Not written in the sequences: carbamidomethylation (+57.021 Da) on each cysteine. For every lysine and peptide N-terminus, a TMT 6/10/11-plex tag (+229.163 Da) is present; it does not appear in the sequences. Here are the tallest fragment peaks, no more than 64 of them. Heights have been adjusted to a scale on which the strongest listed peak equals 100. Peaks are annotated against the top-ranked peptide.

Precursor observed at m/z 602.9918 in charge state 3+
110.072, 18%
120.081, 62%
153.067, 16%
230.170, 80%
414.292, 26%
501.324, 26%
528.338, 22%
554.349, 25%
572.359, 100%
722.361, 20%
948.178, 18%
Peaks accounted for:
y6: 722.36
b2: 414.29
b3: 501.32
b4: 572.36
b4-H2O: 554.35
immonium F: 120.08
cleaved tag: 230.17
Assignment: IASAPPAFTFGQTNR
ID confidence: 90%
Not ruled out: n/a
Mass error: -5.1 ppm
Explained intensity: 82%
Cleavages seen: 4 of 14
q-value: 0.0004
Species: Danio rerio
Precursor neutral mass: 1805.954 Da
Order not fixed by the main ion series: I1-A2, P5-T9, F10-R15

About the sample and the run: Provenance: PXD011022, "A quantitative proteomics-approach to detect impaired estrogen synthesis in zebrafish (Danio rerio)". Species of origin: Danio rerio. Sample conditions: material: testis; time: 21 days exposure. The digest was prepared with trypsin. Acquisition instrument: Q Exactive.